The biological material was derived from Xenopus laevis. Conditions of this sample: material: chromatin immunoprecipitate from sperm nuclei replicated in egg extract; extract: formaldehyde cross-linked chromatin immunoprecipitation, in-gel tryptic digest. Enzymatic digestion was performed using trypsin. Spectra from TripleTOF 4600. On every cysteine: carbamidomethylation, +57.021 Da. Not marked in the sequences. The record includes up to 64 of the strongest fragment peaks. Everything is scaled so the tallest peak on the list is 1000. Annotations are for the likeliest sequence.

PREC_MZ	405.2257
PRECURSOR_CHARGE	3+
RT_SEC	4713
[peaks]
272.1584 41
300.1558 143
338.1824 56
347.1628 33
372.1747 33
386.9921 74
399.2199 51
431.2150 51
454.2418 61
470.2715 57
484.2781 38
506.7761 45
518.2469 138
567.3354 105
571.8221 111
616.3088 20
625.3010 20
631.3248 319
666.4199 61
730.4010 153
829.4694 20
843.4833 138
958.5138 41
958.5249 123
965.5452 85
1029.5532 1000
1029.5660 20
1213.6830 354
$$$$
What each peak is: {"y9": 1029.5532, "prec": 1213.6830, "y5": 631.3248, "y6": 730.4010, "y7": 843.4833, "y4": 518.2469, "y10++": 571.8221, "y5-CH4SO": 567.3354, "prec-H2O+++": 399.2199, "y3": 431.2150, "y8": 958.5138, "b5": 484.2781}
Match: ALADLVLSHM(+15.99)K
Match probability: 99%
Modified residues: oxidation on M10
Molecular formula: C53H92N14O16S
Bonds covered: 8 of 10
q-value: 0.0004
Precursor neutral mass: 1212.655 Da
Stretches of unproven order: H9-K11